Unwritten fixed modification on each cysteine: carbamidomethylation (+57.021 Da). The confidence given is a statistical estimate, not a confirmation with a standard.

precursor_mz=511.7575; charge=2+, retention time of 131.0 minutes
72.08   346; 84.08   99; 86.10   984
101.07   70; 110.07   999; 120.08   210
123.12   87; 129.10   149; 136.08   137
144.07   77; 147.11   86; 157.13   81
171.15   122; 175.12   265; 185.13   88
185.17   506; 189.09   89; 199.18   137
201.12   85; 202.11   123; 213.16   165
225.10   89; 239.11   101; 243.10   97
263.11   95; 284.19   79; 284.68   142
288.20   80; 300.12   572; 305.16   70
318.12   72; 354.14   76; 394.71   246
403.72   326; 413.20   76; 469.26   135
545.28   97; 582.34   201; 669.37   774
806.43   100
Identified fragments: y_1 +R at 175.12, y_3 +FF at 469.26, y_4 +I at 582.34, y_5 +S at 669.37, y_6 +H at 806.43, y_6++ at 403.72, b_3 +DTH at 354.14, y_2-NH3 at 305.16, y_6-H2O++ at 394.71, a_2 at 189.09, int(SI) at 201.12, int(HS) at 225.10, int(TH) at 239.11, immonium L/I at 86.10, immonium H at 110.07, immonium F at 120.08
Sequence: DTHSIFFR, probability 0.99
Chemical formula: C47H67N13O13 | Matched intensity: 57% | Bonds covered: 5 of 7 | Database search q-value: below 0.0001 | Protein: Dolichyl-diphosphooligosaccharide--protein glycosyltransferase 48 kDa subunit (ddost, Q6NYS8) | Order not shown by the fragments: D1-T2

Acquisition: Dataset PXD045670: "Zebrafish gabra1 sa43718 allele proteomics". Species sampled: Danio rerio. Sample conditions: material: whole brain homogenate. Proteins were cut into peptides with trypsin. MS used: Q Exactive.